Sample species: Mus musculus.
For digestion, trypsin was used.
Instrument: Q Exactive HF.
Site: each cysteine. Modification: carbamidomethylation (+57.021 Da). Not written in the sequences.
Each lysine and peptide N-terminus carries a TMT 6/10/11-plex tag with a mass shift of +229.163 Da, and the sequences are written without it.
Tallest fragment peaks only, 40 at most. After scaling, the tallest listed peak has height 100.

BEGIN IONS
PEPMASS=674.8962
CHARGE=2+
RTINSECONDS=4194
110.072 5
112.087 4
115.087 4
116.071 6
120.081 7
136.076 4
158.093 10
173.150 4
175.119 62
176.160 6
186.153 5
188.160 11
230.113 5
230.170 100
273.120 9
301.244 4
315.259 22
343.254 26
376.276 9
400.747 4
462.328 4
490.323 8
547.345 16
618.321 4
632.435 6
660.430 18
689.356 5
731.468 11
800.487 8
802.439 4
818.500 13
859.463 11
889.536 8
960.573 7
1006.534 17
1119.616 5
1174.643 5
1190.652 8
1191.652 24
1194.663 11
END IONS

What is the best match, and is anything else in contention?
{"LFGLASAAVDR": "very high"}

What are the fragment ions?
112.087 imm. R-NH3
120.081 imm. F
158.093 y1-NH3
175.119 y1
230.113 int ASA
230.170 whole tag
273.120 y2-NH3
315.259 a1
343.254 b1
462.328 a2
490.323 b2
547.345 b3
618.321 y6
632.435 a4
660.430 b4
689.356 y7
731.468 b5
800.487 b6-H2O
802.439 y8
818.500 b6
859.463 y9
889.536 b7
960.573 b8
1006.534 y10